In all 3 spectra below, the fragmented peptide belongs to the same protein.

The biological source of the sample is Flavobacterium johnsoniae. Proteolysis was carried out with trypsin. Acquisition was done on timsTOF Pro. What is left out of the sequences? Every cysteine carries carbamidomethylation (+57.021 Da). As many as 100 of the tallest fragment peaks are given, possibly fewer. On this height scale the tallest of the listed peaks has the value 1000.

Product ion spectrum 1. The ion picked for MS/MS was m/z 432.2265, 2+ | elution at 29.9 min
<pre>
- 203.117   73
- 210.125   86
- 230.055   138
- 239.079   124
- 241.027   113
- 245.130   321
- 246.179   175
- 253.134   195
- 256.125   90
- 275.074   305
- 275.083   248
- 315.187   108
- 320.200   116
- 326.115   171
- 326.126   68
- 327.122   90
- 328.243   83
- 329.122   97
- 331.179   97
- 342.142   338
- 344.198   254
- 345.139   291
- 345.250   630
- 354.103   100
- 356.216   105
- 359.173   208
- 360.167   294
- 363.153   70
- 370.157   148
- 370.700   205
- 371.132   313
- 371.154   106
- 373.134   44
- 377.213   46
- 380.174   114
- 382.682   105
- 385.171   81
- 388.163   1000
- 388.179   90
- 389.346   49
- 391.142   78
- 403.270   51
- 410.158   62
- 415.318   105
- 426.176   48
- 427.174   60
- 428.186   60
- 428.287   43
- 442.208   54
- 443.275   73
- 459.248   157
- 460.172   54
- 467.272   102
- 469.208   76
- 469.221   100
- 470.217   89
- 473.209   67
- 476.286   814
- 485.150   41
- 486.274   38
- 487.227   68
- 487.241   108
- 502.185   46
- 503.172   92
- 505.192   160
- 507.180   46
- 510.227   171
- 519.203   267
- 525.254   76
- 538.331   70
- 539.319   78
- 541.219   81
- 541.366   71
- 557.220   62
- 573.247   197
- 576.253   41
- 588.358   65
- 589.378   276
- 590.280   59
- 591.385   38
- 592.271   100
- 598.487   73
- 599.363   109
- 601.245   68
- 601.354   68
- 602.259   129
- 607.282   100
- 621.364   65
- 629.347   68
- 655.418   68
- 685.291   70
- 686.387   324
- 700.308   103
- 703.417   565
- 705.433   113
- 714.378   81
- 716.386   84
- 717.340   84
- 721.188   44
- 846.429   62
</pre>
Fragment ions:
388.163: b3
476.286: y4
345.250: y3
703.417: y6
686.387: y6-NH3
371.132: b3-NH3
360.167: a3
589.378: y5
519.203: b4
344.198: internal-IMV
275.083: b2
359.173: internal-NIM
246.179: y2
370.157: b3-H2O
700.308: b6-NH3
717.340: b6
601.245: b5-NH3
502.185: b4-NH3
Sequence: CNIMVVK
Reliability: 99%
Could also be: none

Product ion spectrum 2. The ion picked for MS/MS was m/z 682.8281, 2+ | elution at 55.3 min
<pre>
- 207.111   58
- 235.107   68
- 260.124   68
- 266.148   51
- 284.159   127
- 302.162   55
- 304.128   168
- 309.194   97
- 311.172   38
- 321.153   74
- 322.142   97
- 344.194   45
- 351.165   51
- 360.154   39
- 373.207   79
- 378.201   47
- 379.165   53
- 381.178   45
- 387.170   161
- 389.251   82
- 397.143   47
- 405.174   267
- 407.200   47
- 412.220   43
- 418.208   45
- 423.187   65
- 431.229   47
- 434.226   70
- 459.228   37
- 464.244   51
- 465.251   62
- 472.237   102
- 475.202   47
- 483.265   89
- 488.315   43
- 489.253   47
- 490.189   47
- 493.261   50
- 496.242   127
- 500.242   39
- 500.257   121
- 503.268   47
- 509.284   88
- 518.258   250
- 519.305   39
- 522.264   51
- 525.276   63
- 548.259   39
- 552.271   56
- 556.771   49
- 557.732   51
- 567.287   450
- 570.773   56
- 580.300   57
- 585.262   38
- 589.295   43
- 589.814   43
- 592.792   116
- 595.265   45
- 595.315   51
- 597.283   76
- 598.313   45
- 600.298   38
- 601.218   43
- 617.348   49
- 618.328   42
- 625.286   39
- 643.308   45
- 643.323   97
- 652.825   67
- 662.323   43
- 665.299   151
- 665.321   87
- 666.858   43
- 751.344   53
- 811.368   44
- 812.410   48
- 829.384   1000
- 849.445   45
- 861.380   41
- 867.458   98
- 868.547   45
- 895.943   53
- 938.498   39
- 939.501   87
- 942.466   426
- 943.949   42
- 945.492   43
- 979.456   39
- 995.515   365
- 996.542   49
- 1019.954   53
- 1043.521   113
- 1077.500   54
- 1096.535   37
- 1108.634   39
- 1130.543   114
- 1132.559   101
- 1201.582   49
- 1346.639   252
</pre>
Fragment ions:
829.384: y7
567.287: y5
942.466: y8
405.174: b4-H2O
518.258: b5-H2O
304.128: b3-H2O
1130.543: y10
1043.521: y9
322.142: b3
665.321: b6-H2O
373.207: internal-ASTI
321.153: y2-NH3
235.107: b2
260.124: internal-AST
423.187: b4
207.111: a2
522.264: y9 2+
556.771: y10-H2O 2+
1201.582: y11
811.368: y7-H2O
Sequence: YASTIFDAGTYR
Reliability: 99%
Could also be: none

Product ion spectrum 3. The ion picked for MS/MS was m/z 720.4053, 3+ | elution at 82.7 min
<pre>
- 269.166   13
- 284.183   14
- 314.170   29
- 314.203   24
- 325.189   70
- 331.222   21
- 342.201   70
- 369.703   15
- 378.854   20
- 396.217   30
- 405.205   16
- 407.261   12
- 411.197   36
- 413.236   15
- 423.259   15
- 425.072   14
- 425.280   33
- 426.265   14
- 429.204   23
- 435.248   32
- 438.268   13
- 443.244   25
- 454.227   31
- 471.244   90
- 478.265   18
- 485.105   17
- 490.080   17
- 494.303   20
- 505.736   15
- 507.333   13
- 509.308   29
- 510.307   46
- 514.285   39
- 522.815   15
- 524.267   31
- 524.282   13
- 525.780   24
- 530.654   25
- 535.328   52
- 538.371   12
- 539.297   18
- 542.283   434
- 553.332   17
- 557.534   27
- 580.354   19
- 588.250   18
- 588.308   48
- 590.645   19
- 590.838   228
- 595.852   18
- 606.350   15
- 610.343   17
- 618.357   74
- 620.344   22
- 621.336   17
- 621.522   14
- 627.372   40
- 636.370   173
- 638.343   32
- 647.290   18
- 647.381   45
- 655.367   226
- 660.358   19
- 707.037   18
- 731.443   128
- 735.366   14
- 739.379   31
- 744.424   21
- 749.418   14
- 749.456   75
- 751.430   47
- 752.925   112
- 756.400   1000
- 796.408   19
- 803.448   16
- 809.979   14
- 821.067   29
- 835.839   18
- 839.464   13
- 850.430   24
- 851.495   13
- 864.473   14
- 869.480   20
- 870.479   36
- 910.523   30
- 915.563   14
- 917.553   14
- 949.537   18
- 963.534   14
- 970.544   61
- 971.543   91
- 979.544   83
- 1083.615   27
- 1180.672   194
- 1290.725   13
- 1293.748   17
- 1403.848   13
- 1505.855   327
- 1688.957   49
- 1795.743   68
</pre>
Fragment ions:
756.400: y7
542.283: b5
590.838: y11 2+
655.367: b6
1180.672: y11
636.370: internal-PNLPIT
752.925: y14 2+
471.244: b4
979.544: b9
325.189: internal-IPN
342.201: b3
970.544: y9
1688.957: y16
588.308: y5
647.381: y12 2+
627.372: a6
514.285: a5
435.248: y8 2+
524.267: b5-H2O
739.379: y7-NH3
314.170: internal-IEA
1083.615: y10
314.203: a3
744.424: y14-NH3 2+
869.480: y8
1293.748: y12
369.703: y7-H2O 2+
438.268: internal-IPNL
1290.725: b12
Sequence: DLIEAIPNLPITLPANELGR
Reliability: 99%
Could also be: none

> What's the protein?
Starch-binding associating with outer membrane (SAMN05444388_101373, A0A1M5GES7).

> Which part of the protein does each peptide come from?
CNIMVVK (122-128), DLIEAIPNLPITLPANELGR (194-213), YASTIFDAGTYR (348-359).

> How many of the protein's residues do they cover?
Together they cover 39 out of 511 residues (8%).